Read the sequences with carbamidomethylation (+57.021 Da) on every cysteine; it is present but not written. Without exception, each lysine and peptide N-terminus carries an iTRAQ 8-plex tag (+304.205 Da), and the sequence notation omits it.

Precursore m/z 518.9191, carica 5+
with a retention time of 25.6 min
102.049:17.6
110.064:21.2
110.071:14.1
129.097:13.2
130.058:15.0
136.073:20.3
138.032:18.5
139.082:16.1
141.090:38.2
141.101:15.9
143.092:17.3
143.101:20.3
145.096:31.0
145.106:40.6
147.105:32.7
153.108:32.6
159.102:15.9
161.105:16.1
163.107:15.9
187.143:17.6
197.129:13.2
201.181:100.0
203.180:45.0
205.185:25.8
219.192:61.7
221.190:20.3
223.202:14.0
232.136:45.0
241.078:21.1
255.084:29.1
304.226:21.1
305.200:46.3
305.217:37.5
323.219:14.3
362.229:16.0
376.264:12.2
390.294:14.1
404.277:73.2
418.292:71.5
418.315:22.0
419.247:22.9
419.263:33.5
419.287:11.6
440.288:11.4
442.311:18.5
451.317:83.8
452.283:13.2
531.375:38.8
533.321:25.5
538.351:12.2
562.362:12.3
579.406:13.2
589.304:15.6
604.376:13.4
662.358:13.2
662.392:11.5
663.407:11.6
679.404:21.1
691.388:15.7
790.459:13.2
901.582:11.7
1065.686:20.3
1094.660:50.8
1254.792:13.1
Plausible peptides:
1) VEEKIEEEIKK (near certain, 99%)
Modified residues: only the fixed ones | Calculated monoisotopic mass: 2589.5664 Da | Precursor error: -2.8 ppm | Cleavages seen: 8 of 10 | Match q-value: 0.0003 | Source protein: MBD domain-containing protein (Ahy_B01g055378, A0A445AW10) | Protein positions: 279-289 | Observed mass: 2589.559 Da | Order not shown by the fragments: E7-I9
Labelled peaks:
102.049:17.6 <n/a>
110.064:21.2 <n/a>
110.071:14.1 <n/a>
129.097:13.2 <n/a>
130.058:15.0 <n/a>
136.073:20.3 <n/a>
138.032:18.5 <n/a>
139.082:16.1 <n/a>
141.090:38.2 <n/a>
141.101:15.9 <n/a>
143.092:17.3 <n/a>
143.101:20.3 <n/a>
145.096:31.0 <n/a>
145.106:40.6 <n/a>
147.105:32.7 <n/a>
153.108:32.6 <n/a>
159.102:15.9 <n/a>
161.105:16.1 <n/a>
163.107:15.9 <n/a>
187.143:17.6 <n/a>
197.129:13.2 <n/a>
201.181:100.0 <n/a>
203.180:45.0 <n/a>
205.185:25.8 <n/a>
219.192:61.7 <n/a>
221.190:20.3 <n/a>
223.202:14.0 <n/a>
232.136:45.0 <n/a>
241.078:21.1 <n/a>
255.084:29.1 <n/a>
304.226:21.1 <n/a>
305.200:46.3 <n/a>
305.217:37.5 <n/a>
323.219:14.3 <n/a>
362.229:16.0 <n/a>
376.264:12.2 <n/a>
390.294:14.1 <n/a>
404.277:73.2 <b1>
418.292:71.5 <n/a>
418.315:22.0 <n/a>
419.247:22.9 <n/a>
419.263:33.5 <n/a>
419.287:11.6 <n/a>
440.288:11.4 <n/a>
442.311:18.5 <y2^2>
451.317:83.8 <y1>
452.283:13.2 <n/a>
531.375:38.8 <n/a>
533.321:25.5 <b2>
538.351:12.2 <n/a>
562.362:12.3 <n/a>
579.406:13.2 <n/a>
589.304:15.6 <n/a>
604.376:13.4 <b5^2>
662.358:13.2 <b3>
662.392:11.5 <n/a>
663.407:11.6 <n/a>
679.404:21.1 <n/a>
691.388:15.7 <n/a>
790.459:13.2 <n/a>
901.582:11.7 <n/a>
1065.686:20.3 <n/a>
1094.660:50.8 <b4>
1254.792:13.1 <y5>

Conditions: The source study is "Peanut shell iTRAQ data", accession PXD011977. Sample species: Arachis hypogaea. Experimental condition: run type: fraction series; material: shell; extract: high-pH reversed-phase peptide fraction; itraq channels: mixed treatment conditions. The protease used was trypsin. Note that the instrument was TripleTOF 5600.